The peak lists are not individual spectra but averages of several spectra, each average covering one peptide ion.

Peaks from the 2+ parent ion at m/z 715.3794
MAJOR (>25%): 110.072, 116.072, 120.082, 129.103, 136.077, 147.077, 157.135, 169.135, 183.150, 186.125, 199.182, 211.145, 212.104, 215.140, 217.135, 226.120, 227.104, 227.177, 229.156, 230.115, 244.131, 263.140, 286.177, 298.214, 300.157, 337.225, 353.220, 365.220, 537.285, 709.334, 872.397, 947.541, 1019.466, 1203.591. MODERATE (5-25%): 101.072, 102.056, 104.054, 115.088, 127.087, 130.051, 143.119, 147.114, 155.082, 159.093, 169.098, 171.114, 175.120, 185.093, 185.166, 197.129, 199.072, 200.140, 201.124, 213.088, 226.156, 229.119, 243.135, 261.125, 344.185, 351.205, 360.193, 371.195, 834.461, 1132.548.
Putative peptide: LIALFYGDWGFK
P(correct): 0.99
Modified residues: none; Chemical formula: C73H100N14O16; Monoisotopic mass: 1428.7442 Da; Explained intensity: 33%; Cleavages seen: 8 of 11; From protein: UPF0162 protein YchA (ychA, P0AGM5); Location: 62-73; Residues the ladder does not order: G7-D8, G10-F11
Marked peaks:
F immonium: 120.082
y1-H2O: 129.103
Y immonium: 136.077
y1: 147.114
W immonium: 159.093
a2: 199.182
b2: 227.177
b3: 298.214
y3: 351.205
y4: 537.285
y6: 709.334
y7: 872.397
y8: 1019.466
y9: 1132.548
y10: 1203.591

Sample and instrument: The sample was obtained from Escherichia coli. Ion dissociation was performed by HCD.